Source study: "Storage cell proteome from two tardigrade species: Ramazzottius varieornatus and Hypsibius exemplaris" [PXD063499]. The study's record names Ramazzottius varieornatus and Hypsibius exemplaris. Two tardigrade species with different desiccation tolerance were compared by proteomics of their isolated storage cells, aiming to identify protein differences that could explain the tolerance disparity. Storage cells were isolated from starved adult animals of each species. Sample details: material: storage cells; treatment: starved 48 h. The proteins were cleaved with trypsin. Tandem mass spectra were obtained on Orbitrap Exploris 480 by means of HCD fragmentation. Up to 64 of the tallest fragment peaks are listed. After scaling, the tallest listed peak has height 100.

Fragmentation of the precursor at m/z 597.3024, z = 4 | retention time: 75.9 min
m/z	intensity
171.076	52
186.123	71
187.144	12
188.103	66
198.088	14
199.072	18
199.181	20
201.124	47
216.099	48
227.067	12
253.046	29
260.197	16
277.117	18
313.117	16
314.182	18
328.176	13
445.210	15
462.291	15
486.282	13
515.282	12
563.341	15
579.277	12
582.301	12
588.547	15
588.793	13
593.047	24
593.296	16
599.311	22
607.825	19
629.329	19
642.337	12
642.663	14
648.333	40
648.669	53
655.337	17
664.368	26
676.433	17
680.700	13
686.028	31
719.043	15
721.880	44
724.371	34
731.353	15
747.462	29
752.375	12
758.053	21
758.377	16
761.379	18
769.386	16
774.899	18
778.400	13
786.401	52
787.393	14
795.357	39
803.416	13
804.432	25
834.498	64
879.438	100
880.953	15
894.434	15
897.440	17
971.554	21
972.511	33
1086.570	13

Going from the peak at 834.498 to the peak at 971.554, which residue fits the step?
The interval measures 137.056 and matches histidine (H), residue mass 137.059.

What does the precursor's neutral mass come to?
First m/z − 1.00728, then × 4: 2385.180 Da.

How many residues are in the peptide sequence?
It contains 21 residues.

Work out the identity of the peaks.
y2	260.197
y4	462.291
y5	563.341
y6	676.433
y7	747.462
y8	834.498
y9	971.554
y9^2	486.282
y10	1086.570
y11^2	607.825
y12^2	664.368
y13^2	721.880
y14^2	786.401
y15^2	879.438
y17^3	648.333
y18^3	686.028
y19^3	724.371
y20^3	758.053
b2	216.099
b6	629.329
y11-17^2	599.311
b2-18	198.088
b2-17	199.072
b3-18	313.117
a2	188.103
precursor-17^4	593.047
internal GK	186.123
precursor-17^4+i	593.296
y17^3+i	648.669

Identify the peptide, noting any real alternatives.
NTDIGKWEDIQDHSALTTTIK, high, 99%

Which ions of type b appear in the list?
b2 and b6.